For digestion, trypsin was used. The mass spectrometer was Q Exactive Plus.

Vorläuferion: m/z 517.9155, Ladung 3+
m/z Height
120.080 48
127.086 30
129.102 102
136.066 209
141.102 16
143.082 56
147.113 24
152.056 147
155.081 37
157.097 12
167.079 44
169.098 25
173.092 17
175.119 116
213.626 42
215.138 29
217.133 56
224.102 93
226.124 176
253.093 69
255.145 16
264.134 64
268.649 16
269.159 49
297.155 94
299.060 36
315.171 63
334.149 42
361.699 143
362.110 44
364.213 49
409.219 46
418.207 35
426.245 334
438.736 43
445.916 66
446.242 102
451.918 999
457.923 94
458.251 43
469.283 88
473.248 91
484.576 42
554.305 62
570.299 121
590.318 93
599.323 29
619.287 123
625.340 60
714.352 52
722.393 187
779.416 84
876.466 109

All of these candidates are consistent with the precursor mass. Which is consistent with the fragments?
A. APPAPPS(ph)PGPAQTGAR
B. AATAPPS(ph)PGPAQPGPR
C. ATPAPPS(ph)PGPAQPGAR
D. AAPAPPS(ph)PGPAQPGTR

AATAPPS(ph)PGPAQPGPR, labeled B. b and y ions matched to peaks: 2 for A, 12 for B, 3 for C and 3 for D.

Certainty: firm, 99%
Marked peaks: 143.082 (b2), 175.119 (y1), 213.626 (y4 2+), 255.145 (y2-NH3), 297.155 (b4-H2O), 361.699 (y7 2+), 362.110 (PPS(ph) internal), 409.219 (y4-NH3), 426.245 (y4), 438.736 (y9 2+), 473.248 (y10-H3PO4 2+), 554.305 (y5), 570.299 (y12-H3PO4 2+), 619.287 (y12 2+), 625.340 (y6), 722.393 (y7), 779.416 (y8), 876.466 (y9)